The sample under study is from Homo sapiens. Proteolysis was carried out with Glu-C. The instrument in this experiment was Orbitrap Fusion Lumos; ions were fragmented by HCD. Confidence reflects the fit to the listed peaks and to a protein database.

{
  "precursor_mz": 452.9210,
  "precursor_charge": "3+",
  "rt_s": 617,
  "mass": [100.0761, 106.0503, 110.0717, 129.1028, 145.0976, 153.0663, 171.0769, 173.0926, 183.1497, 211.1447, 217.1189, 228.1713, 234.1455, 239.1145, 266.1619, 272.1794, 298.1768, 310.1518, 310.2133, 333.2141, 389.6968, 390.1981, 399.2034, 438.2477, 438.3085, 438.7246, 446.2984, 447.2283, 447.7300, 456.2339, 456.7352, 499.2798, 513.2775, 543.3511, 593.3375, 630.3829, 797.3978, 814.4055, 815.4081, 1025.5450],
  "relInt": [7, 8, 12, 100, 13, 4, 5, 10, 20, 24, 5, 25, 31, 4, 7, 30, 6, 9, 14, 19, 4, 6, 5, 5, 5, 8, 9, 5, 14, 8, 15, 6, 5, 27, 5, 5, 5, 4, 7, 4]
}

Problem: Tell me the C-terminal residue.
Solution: The residue is serine (S).

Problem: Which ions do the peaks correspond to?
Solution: y1 106.0503, y2 234.1455, y3 333.2141, y4 446.2984, y5 543.3511, y5++ 272.1794, y6 630.3829, b2 173.0926, b3 310.1518, b4 438.2477, b8 814.4055, b9++ 456.2339, y2-NH3 217.1189, b9-H2O++ 447.2283, a2 145.0976, internal-SPI 298.1768, internal-PIV 310.2133, internal-PIVK 438.3085, H immonium 110.0717

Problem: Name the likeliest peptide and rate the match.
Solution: ATHKTSTSPIVKS (0.99)